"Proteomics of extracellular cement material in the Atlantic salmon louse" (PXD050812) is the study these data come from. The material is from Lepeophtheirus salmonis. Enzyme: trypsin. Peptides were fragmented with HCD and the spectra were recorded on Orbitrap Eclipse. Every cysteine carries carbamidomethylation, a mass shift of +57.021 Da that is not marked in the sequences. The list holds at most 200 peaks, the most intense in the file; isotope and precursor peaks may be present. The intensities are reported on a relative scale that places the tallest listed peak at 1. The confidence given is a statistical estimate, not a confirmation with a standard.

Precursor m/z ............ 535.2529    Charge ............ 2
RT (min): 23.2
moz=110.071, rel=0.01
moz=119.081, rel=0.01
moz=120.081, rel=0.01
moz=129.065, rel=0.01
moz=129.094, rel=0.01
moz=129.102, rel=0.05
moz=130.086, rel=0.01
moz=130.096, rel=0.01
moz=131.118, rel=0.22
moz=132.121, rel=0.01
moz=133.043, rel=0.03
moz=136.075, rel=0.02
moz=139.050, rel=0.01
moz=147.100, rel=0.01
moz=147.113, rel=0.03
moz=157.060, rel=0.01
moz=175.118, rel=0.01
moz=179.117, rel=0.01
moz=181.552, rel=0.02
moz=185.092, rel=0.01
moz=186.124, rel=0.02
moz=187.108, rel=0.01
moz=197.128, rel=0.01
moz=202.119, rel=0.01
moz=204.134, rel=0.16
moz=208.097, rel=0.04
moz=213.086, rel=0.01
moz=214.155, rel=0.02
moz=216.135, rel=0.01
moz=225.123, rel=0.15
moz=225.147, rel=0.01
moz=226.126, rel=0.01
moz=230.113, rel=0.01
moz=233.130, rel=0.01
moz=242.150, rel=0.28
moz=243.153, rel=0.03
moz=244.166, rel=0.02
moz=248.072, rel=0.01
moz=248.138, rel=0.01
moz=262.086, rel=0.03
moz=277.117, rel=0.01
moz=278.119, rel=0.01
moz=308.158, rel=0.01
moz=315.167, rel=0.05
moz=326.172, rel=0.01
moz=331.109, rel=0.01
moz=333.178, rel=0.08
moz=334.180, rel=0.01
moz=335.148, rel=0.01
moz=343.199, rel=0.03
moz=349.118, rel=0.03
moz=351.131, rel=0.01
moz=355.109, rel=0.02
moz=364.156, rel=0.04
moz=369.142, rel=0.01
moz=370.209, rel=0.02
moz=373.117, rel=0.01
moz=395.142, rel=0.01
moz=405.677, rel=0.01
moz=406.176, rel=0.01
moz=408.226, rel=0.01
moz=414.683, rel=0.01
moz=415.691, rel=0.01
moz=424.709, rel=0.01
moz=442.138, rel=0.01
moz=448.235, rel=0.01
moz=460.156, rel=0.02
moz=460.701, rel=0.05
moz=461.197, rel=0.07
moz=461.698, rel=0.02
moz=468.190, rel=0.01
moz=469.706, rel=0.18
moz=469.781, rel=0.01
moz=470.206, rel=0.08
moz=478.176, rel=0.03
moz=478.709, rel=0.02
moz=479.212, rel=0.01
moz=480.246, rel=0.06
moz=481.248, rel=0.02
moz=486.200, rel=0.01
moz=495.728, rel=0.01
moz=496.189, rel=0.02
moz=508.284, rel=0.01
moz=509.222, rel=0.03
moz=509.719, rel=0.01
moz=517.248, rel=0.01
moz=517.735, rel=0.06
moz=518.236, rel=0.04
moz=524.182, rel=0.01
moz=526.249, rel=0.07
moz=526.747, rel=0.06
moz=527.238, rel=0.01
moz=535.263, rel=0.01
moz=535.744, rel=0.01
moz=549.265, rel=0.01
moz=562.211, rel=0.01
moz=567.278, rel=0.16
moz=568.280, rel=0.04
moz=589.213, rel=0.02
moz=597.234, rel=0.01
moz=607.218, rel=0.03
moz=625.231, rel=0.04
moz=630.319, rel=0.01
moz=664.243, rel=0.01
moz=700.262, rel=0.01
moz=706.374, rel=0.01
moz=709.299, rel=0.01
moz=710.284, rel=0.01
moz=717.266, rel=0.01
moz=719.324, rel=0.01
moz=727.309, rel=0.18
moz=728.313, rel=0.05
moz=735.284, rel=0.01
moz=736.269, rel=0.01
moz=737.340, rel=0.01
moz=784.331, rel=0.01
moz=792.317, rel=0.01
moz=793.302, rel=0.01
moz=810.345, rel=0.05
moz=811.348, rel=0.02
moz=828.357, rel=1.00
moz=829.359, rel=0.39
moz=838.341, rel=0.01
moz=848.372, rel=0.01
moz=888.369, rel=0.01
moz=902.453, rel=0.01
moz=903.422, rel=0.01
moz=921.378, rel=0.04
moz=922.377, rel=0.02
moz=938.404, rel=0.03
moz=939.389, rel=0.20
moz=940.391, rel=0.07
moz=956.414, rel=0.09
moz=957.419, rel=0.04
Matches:
1. LQTCSFEGK 99%
Mods: only the fixed ones
Elemental formula: C45H72N12O16S
Explained intensity: 76%
Bond coverage: 8 of 8
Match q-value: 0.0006
Protein match: BPTI/Kunitz inhibitor domain-containing protein (A0A0K2V3B3)
Position in protein: 539-547
Marked peaks:
y1: 147.113
y2: 204.134
y3: 333.178
y4: 480.246
y5: 567.278
y6: 727.309
y6(2+): 364.156
y7: 828.357
y7(2+): 414.683
y8: 956.414
y8(2+): 478.709
b2: 242.150
b3: 343.199
y1-H2O: 129.102
y1-NH3: 130.086
y2-H2O: 186.124
y2-NH3: 187.108
y3-H2O: 315.167
y5-H2O: 549.265
y6-H2O: 709.299
y6-NH3: 710.284
y7-H2O: 810.345
y7-H2O(2+): 405.677
y8-H2O: 938.404
y8-NH3: 939.389
y8-H2O(2+): 469.706
b2-NH3: 225.123
b3-NH3: 326.172
b4-NH3: 486.200
b6-H2O: 719.324
a2: 214.155
precursor-H2O(2+): 526.249
int QT-CO: 202.119
int QT: 230.113
int CS: 248.072
int TC: 262.086
int FE: 277.117
int TCS-H2O: 331.109
int TCS: 349.118
int CSF: 395.142
int TCSF: 496.189
int CSFE: 524.182
immonium F: 120.081
immonium C(cam): 133.043
b2-NH3 iso1: 226.126
b2 iso1: 243.153
y3 iso1: 334.180
y7-H2O(2+) iso1: 406.176
y8-H2O(2+) iso1: 470.206
y8(2+) iso1: 479.212
y4 iso1: 481.248
precursor-H2O(2+) iso1: 526.747
y5 iso1: 568.280
y6 iso1: 728.313
y7-H2O iso1: 811.348
y7 iso1: 829.359
y8-NH3 iso1: 940.391
y8 iso1: 957.419